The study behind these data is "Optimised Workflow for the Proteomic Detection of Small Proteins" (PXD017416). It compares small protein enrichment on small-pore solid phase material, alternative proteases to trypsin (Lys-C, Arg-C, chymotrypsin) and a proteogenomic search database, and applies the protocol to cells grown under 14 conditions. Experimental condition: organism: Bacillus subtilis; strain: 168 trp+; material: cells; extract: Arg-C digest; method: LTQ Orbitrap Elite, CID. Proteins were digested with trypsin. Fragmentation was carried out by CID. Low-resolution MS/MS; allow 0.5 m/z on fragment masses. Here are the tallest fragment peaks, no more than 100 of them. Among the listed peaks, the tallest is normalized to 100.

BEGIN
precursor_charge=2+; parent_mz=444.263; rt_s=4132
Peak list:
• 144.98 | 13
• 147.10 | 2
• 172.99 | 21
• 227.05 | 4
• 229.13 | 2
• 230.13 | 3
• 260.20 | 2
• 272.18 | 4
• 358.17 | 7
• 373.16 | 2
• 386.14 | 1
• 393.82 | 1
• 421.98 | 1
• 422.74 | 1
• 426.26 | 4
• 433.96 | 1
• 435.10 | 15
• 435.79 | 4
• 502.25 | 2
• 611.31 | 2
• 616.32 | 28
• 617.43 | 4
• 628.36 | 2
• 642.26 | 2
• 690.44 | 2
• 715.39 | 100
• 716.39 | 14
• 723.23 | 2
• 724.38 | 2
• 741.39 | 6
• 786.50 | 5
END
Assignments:
ion	m/z
y1 +K	147.10
y2 +I	260.20
y4 +EL	502.25
y5 +N	616.32
y6 +V	715.39
y7 +A	786.50
b2 +TA	172.99
b3 +V	272.18
b4 +N	386.14
b6 +EL	628.36
b7 +I	741.39
b6-NH3	611.31
b7-NH3	724.38
a2	144.98
prec-H2O(2+)	435.10
y5 isotope	617.43
y6 isotope	716.39
Assignment: TAVNELIK (prob. 99%)
Chemical formula: C39H70N10O13
Monoisotopic mass: 886.5124 Da
Share of listed intensity explained: 86%
Residues the ladder does not order: E5-L6